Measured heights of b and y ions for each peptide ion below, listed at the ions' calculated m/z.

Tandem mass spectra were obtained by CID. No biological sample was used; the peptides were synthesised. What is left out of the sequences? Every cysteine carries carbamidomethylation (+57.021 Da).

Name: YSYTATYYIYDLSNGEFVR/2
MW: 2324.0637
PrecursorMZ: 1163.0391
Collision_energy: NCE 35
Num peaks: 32
421.256 12 y3
515.214 1 b4
550.298 6 y4
586.251 3 b5
600.288 1 y10 2+
607.320 18 y5
687.298 3 b6
721.363 32 y6
808.395 66 y7
850.362 6 b7
905.936 2 y15 2+
921.479 34 y8
956.460 1 y16 2+
1013.425 8 b8
1036.506 59 y9
1037.991 28 y17 2+
1081.507 4 y18 2+
1126.509 12 b9
1199.569 100 y10
1289.573 7 b10
1312.653 52 y11
1404.599 12 b11
1475.717 85 y12
1517.683 10 b12
1604.716 5 b13
1638.780 24 y13
1718.758 3 b14
1739.828 23 y14
1775.780 2 b15
1810.865 5 y15
1904.823 5 b16
1911.912 2 y16

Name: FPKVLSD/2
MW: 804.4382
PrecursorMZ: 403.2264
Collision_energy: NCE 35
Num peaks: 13
134.045 18 y1
221.077 49 y2
245.128 13 b2
329.692 100 y6 2+
334.161 7 y3
336.708 36 b6 2+
373.223 8 b3
433.229 5 y4
472.292 15 b4
561.324 57 y5
585.376 61 b5
658.377 74 y6
672.408 54 b6

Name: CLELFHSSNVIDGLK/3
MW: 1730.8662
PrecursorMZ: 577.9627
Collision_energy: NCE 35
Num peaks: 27
274.122 12 b2
317.218 12 y3
400.692 5 b6 2+
403.165 11 b3
432.245 5 y4
444.208 4 b7 2+
466.756 1 y9 2+
487.724 3 b8 2+
516.249 4 b4
535.285 20 y10 2+
545.329 23 y5
594.279 5 b10 2+
608.820 15 y11 2+
644.398 6 y6
650.821 1 b11 2+
663.317 2 b5
665.362 21 y12 2+
708.335 4 b12 2+
729.883 100 y13 2+
736.846 2 b13 2+
758.441 8 y7
786.425 13 y14 2+
800.376 2 b6
845.473 7 y8
932.505 16 y9
1069.564 2 y10
1088.483 1 b9

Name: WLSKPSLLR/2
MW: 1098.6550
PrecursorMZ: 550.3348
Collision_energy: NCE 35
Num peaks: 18
175.119 3 y1
244.663 1 y4 2+
288.203 1 y2
293.190 1 y5 2+
300.171 13 b2
357.237 1 y6 2+
387.203 14 b3
401.287 19 y3
406.737 2 b7 2+
457.295 15 y8 2+
488.319 3 y4
515.298 4 b4
585.372 90 y5
713.467 14 y6
800.499 100 y7
812.466 4 b7
913.583 4 y8
925.551 5 b8

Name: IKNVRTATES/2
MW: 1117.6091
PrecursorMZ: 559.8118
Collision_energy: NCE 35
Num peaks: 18
235.092 2 y2
242.186 7 b2
336.140 3 y3
356.229 6 b3
356.727 2 b6 2+
442.769 13 b8 2+
455.298 3 b4
503.270 32 y9 2+
507.291 100 b9 2+
508.225 7 y5
611.399 6 b5
664.326 9 y6
712.446 2 b6
763.394 15 y7
783.484 15 b7
877.437 87 y8
884.531 6 b8
1013.574 1 b9